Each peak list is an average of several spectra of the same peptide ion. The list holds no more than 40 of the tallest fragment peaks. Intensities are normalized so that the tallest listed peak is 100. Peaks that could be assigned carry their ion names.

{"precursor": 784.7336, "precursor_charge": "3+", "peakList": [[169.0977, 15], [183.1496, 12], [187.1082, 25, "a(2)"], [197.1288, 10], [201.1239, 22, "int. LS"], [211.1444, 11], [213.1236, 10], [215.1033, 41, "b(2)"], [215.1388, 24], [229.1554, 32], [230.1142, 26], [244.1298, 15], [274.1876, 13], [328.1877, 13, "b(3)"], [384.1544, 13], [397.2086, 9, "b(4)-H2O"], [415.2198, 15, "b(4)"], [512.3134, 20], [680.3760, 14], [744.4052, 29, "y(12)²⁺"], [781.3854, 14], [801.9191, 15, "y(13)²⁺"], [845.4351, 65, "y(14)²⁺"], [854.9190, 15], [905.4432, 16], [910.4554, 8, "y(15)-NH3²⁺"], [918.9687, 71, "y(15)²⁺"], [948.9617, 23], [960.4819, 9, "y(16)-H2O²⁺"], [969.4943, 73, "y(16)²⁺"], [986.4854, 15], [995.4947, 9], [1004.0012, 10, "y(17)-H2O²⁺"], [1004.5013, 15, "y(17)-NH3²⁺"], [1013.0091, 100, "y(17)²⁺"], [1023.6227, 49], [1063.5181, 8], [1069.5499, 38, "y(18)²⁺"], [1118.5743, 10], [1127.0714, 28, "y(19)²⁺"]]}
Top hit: VDLSTFSDEEVMRLAENLRK
Conf.: fairly high
Modifications: none | Matched intensity: 61% | Backbone bonds with an ion: 8 of 19 | Protein match: DNA-directed RNA polymerase subunit beta (rpoB, P0A8V2) | Residues: 1159-1178

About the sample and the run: Sampled organism(s): Escherichia coli. Acquired with HCD fragmentation.